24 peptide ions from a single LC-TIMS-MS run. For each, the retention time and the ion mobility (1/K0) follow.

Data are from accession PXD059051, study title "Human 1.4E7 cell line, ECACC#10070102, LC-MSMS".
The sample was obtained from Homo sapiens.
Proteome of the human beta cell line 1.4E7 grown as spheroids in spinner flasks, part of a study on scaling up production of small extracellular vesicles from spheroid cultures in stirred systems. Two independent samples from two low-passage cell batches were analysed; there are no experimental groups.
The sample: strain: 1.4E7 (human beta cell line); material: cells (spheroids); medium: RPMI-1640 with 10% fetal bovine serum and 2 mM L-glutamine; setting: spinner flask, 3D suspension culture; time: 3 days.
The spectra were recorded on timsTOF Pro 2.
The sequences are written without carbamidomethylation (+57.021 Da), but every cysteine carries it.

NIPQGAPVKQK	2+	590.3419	7.5	0.902
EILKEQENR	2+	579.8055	6.0	0.865
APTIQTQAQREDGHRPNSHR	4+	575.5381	5.4	0.817
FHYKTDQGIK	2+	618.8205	8.3	0.907
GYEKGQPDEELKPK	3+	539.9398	8.4	0.821
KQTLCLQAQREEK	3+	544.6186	8.9	0.780
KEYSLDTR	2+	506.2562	8.8	0.807
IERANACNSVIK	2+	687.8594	8.8	0.948
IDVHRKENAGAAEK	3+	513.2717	3.8	0.762
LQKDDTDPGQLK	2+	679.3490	8.2	0.954
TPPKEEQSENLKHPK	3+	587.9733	4.3	0.808
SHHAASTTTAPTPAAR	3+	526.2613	4.3	0.773
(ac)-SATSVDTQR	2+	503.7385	8.7	0.826
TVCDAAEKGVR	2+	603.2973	6.7	0.912
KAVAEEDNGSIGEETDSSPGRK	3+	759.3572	8.2	0.968
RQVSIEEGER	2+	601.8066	7.5	0.870
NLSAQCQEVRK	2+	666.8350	6.5	0.928
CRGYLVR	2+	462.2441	8.8	0.809
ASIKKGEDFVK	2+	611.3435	8.4	0.920
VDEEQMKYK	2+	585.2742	8.1	0.877
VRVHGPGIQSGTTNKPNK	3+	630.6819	5.8	0.830
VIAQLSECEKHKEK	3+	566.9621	7.4	0.793
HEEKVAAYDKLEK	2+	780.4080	8.8	1.071
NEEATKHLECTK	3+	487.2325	4.4	0.759